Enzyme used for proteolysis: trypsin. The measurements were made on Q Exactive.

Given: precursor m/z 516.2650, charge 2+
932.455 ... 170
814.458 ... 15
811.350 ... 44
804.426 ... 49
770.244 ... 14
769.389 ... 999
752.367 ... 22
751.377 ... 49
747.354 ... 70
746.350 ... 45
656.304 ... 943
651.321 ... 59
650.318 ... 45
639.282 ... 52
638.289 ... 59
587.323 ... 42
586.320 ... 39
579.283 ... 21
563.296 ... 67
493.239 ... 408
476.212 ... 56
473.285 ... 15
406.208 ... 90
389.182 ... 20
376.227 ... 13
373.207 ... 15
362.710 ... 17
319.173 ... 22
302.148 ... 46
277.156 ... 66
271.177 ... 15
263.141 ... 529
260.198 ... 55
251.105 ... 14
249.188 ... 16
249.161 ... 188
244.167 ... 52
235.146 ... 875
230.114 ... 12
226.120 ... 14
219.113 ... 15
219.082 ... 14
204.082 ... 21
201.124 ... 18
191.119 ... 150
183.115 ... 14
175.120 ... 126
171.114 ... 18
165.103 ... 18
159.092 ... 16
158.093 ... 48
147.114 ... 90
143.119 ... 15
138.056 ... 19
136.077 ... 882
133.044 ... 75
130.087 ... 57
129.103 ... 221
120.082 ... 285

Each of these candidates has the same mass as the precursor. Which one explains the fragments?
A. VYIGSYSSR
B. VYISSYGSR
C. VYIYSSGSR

Selected: C, VYIYSSGSR. Tally of matched b and y ions: 6 for A, 7 for B and 9 for C.

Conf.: almost certain, 99%
Fragment assignments:
136.077,imm(Y)
158.093,y1-NH3
175.120,y1
235.146,a2
249.161,YI-CO internal
251.105,YS internal
263.141,b2
277.156,YI internal
302.148,y3-NH3
319.173,y3
376.227,b3
389.182,y4-NH3
406.208,y4
476.212,y5-NH3
493.239,y5
638.289,y6-H2O
639.282,y6-NH3
656.304,y6
751.377,y7-H2O
752.367,b7-H2O
769.389,y7
932.455,y8